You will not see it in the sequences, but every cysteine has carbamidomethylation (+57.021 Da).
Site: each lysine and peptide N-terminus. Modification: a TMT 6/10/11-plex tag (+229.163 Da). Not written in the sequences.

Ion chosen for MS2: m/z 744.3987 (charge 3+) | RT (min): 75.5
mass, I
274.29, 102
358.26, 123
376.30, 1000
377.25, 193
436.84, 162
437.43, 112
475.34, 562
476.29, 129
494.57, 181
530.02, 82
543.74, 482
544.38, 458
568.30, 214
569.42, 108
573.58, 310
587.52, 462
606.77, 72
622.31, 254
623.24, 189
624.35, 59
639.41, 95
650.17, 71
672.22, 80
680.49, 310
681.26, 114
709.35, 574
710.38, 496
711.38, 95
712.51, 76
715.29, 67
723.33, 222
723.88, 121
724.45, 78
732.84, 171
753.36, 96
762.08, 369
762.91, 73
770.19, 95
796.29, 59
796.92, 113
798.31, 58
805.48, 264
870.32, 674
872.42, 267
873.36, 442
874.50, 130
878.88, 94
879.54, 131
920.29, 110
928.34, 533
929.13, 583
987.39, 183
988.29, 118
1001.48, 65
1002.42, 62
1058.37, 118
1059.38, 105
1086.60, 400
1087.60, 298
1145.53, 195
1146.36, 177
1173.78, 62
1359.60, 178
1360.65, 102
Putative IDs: {"QPIAAYNVSGEYSM[Oxidation]VK": "very high, 99%"}
Modified residues: oxidation on M14
Molecular formula: C94[13C]8H161N21[15N]2O30S
Calculated monoisotopic mass: 2230.1710 Da
Precursor mass error: +1.5 ppm
Backbone bonds with an ion: 12 of 15
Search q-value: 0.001
Observed mass: 2230.174 Da
Order not shown by the fragments: Q1-I3, A5-Y6
Annotated peaks:
| m/z | ion |
|---|---|
| 358.26 | b1 or y1-H2O |
| 376.30 | y1 |
| 377.25 | y1 M+1 |
| 436.84 | y5^2 |
| 475.34 | y2 |
| 476.29 | y2 M+1 |
| 530.02 | y7^2 |
| 543.74 | b8^2 |
| 568.30 | b3 |
| 569.42 | b3 M+1 |
| 573.58 | y8^2 |
| 587.52 | b9^2 |
| 606.77 | b10-H2O^2 |
| 622.31 | y3 |
| 639.41 | b4 |
| 680.49 | b11^2 |
| 709.35 | y4 |
| 762.08 | b12^2 |
| 796.29 | b13-H2O^2 |
| 796.92 | y12^2 |
| 805.48 | b13^2 |
| 872.42 | y5 |
| 873.36 | b6 |
| 874.50 | b6 M+1 |
| 878.88 | b14^2 |
| 928.34 | b15^2 |
| 987.39 | b7 |
| 988.29 | b7 M+1 |
| 1001.48 | y6 |
| 1058.37 | y7 |
| 1086.60 | b8 |
| 1087.60 | b8 M+1 |
| 1145.53 | y8 |
| 1146.36 | y8 M+1 |
| 1173.78 | b9 |
| 1359.60 | b11 |
| 1360.65 | b11 M+1 |

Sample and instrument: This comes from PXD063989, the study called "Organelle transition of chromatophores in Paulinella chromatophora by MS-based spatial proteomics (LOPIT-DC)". Sample organism: Paulinella chromatophora. Bead-beating lysis, differential centrifugation into 10 fractions plus lysate; protein aggregation capture with trypsin digestion; TMT 11-plex labelling and pooling; 8 peptide fractions by BioSPE PepFrac tips; Orbitrap Fusion Lumos. Recorded for this sample: material: cells; channels: 10 differential centrifugation fractions plus whole cell lysate. Protein cleavage by trypsin. Spectra were acquired by CID fragmentation; the instrument was Orbitrap Fusion Lumos. Fragment tolerance: 0.5 m/z.